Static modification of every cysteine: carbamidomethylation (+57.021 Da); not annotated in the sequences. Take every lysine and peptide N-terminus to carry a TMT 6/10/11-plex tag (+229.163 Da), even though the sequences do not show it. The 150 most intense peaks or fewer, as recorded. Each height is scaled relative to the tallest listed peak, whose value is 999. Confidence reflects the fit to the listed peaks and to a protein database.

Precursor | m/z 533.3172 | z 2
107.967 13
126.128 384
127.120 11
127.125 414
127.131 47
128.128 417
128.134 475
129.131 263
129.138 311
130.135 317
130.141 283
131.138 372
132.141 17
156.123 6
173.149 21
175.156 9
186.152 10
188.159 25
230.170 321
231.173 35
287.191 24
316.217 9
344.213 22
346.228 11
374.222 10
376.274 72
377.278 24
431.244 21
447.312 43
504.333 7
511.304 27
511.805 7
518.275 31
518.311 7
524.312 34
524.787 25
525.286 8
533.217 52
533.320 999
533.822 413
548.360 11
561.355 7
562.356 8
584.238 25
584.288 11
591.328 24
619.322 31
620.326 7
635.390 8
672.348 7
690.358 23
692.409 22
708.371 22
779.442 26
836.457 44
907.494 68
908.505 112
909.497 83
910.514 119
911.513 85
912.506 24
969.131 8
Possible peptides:
1. GSGSTAK (0.99)
Modified residues: only the fixed ones | Elemental formula: C39[13C]8H82N10[15N]2O15 | Monoisotopic mass: 1064.6232 Da | Explained intensity: 86% | Measured neutral mass: 1064.620 Da
What each peak is: [(376.27, "y1 +K"), (447.31, "y2 +A"), (548.36, "y3 +T"), (635.39, "y4 +S"), (692.41, "y5 +G"), (779.44, "y6 +S"), (287.19, "b1 +G"), (374.22, "b2 +S"), (431.24, "b3 +G"), (518.28, "b4 +S"), (619.32, "b5 +T"), (690.36, "b6 +A"), (672.35, "b6-18"), (346.23, "a2"), (591.33, "a5"), (524.31, "parent-18^2"), (533.32, "parent^2"), (230.17, "cleaved tag"), (126.13, "reporter ion"), (127.12, "reporter ion"), (127.13, "reporter ion"), (127.13, "reporter ion"), (128.13, "reporter ion"), (128.13, "reporter ion"), (129.13, "reporter ion"), (129.14, "reporter ion"), (130.14, "reporter ion"), (130.14, "reporter ion"), (131.14, "reporter ion"), (132.14, "reporter ion 13C"), (231.17, "cleaved tag 13C"), (377.28, "y1 13C"), (533.82, "parent^2 13C"), (620.33, "b5 13C")]

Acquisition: The biological source of the sample is Mus musculus. Experimental condition: material: CD4+ T cell blasts; extract: streptavidin affinity purification; mixed: p110δ-AviTag vs control pull-down, unstimulated vs TCR-stimulated. Digestion was done with trypsin. Peptides were fragmented with HCD and the spectra were recorded on Q Exactive Plus.